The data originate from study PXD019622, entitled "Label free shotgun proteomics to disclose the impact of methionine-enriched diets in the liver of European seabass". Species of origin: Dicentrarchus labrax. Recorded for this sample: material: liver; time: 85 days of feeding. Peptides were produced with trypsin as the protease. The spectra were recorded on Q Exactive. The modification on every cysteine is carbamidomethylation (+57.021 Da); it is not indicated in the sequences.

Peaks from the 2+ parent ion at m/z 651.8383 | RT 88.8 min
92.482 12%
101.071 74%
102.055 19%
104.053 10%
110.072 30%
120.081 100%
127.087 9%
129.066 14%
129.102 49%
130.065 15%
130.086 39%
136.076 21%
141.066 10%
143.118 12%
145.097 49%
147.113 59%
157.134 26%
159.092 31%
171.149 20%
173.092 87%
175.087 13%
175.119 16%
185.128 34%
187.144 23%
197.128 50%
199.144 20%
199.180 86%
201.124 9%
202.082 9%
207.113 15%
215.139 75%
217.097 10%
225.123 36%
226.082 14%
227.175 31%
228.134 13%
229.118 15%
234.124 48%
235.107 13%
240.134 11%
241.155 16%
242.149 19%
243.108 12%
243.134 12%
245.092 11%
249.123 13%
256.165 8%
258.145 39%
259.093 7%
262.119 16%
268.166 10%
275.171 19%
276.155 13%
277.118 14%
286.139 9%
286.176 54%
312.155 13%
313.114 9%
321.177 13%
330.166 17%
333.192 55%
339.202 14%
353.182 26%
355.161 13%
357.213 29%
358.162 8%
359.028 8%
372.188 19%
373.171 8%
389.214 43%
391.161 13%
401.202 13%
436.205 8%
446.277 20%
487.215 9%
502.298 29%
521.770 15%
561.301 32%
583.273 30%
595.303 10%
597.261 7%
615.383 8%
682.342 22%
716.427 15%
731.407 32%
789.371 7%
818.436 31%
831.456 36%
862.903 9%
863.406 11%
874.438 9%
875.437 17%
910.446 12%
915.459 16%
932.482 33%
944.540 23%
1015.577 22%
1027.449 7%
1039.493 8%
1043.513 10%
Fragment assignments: 101.071 -> Q immonium, 102.055 -> a1, 129.102 -> y1-H2O, 130.086 -> y1-NH3, 147.113 -> y1, 159.092 -> W immonium, 215.139 -> a2, 225.123 -> b2-H2O, 240.134 -> internal-SGI-H2O, 243.134 -> b2, 258.145 -> internal-SGI, 286.139 -> internal-GID, 333.192 -> y2, 353.182 -> b3-H2O, 372.188 -> internal-NSGI, 373.171 -> internal-SGID, 446.277 -> y3, 521.770 -> y9-H2O++, 561.301 -> y4, 731.407 -> y6, 818.436 -> y7, 915.459 -> y8-NH3, 932.482 -> y8, 1043.513 -> y9-NH3
Interpretation: ELQNSGIDLWK, 99%
Modifications: none
Calculated mass: 1301.6616 Da
Observed mass: 1301.662 Da
Order not shown by the fragments: E1-L2, G6-I7
Probably co-isolated: TAIAIDTIINQK [z=2] - 173.092 -> b2, 275.171 -> y2, 286.176 -> b3, 357.213 -> b4, 389.214 -> y3, 502.298 -> y4, 615.383 -> y5, 716.427 -> y6, 831.456 -> y7, 944.540 -> y8, 1015.577 -> y9